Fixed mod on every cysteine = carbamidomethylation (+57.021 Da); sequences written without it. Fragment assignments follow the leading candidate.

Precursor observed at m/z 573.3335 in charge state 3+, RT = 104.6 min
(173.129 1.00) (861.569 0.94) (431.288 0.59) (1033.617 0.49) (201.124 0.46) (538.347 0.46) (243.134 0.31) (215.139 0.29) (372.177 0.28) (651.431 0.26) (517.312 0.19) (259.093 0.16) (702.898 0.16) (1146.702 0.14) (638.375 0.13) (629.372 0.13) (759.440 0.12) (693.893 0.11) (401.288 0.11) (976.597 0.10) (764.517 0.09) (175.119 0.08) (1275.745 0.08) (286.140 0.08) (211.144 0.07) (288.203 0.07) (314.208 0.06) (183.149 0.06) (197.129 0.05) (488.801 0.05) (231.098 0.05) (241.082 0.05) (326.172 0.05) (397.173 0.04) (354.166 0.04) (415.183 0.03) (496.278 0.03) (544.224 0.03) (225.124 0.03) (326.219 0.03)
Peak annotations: 175.119 y(1) +R | 288.203 y(2) +L | 401.288 y(3) +L | 538.347 y(4) +H | 651.431 y(5) +I | 326.219 y(5)²⁺ | 764.517 y(6) +L | 861.569 y(7) +P | 431.288 y(7)²⁺ | 976.597 y(8) +D | 488.801 y(8)²⁺ | 1033.617 y(9) +G | 517.312 y(9)²⁺ | 1146.702 y(10) +I | 1275.745 y(11) +E | 638.375 y(11)²⁺ | 702.898 y(12)²⁺ +E | 759.440 y(13)²⁺ +I | 201.124 b(2) +TV | 314.208 b(3) +I | 629.372 y(11)-H2O²⁺ | 693.893 y(12)-H2O²⁺ | 173.129 a(2) | 183.149 PL-CO internal | 211.144 PL internal | 215.139 IE-CO internal | 225.124 IE-H2O internal | 231.098 EE-CO internal | 241.082 EE-H2O internal | 243.134 IE internal | 259.093 EE internal | 286.140 IGD internal | 326.172 DPL internal | 354.166 IEE-H2O internal | 372.177 IEE internal | 415.183 EIGD internal
Top candidate: TVIEEIGDPLIHLLR (confidence 0.99)
Modified residues: none | Elemental formula: C78H132N20O23 | Precursor error: +0.7 ppm | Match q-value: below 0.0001 | Precursor neutral mass: 1716.979 Da

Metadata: The sample was prepared from Moorella thermoacetica ATCC 39073. The sample: strain: ATCC 39073. For digestion, trypsin was used. Spectra were acquired by HCD fragmentation; the instrument was Orbitrap Fusion Lumos.